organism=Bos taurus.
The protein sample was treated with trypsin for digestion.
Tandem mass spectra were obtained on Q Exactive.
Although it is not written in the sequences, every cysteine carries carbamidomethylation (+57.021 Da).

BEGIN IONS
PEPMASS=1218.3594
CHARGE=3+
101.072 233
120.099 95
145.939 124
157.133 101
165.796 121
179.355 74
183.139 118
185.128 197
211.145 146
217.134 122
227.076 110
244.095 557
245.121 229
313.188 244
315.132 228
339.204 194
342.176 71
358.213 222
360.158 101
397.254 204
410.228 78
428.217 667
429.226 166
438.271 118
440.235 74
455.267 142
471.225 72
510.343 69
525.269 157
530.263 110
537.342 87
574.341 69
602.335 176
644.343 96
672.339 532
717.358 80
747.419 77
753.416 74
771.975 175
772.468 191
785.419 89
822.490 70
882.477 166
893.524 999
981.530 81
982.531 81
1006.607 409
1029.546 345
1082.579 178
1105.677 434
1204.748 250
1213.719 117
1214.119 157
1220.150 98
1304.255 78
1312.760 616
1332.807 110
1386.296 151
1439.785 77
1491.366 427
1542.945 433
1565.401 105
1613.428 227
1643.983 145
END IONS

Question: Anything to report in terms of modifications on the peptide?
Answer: Nope.

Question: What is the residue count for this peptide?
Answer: The peptide has 33 residues.

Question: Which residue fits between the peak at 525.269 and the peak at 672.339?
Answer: The spacing comes out at 147.070. That corresponds to phenylalanine (F), residue mass 147.068.

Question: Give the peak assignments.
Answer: 397.254 y3 +HLK | 510.343 y4 +L | 893.524 y8 | 1006.607 y9 +L | 1105.677 y10 +V | 1204.748 y11 +V | 1332.807 y12 +Q | 1542.945 y14 +PL | 771.975 y14^2 | 1643.983 y15 +T | 1312.760 y24^2 | 1386.296 y25^2 +F | 1491.366 y27^2 +PL | 1613.428 y29^2 +PF | 185.128 b2 +LA | 313.188 b3 +Q | 428.217 b4 +D | 525.269 b5 +P | 672.339 b6 +F | 882.477 b8 +PL | 1029.546 b9 +F | 1304.255 y24-17^2 | 157.133 a2 | 644.343 a6 | 211.145 PL internal | 244.095 QD internal | 315.132 AQD internal | 339.204 PLQ internal | 358.213 FPL internal | 360.158 DPF internal | 438.271 PLQV internal | 455.267 PFPL internal | 537.342 PLQVV internal | 602.335 PFPLF internal | 101.072 Imm-Q

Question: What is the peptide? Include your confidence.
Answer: LAQDPFPLFPGEVLEKDITPLQVVLPNTALHLK (near certain, 99%)

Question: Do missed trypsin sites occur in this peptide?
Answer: The missed-cleavage count is 1, with no cut after K16.

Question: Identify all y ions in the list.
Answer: y3, y4, y8, y9, y10, y11, y12, y14, y15, y24, y25, y27 and y29.

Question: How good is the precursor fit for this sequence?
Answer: The deviation from the calculated m/z of 1218.3499 is +7.8 ppm.

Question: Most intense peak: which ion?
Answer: You are looking at y8 at m/z 893.524, which corresponds to the last 8 residues (PNTALHLK), charge 1+.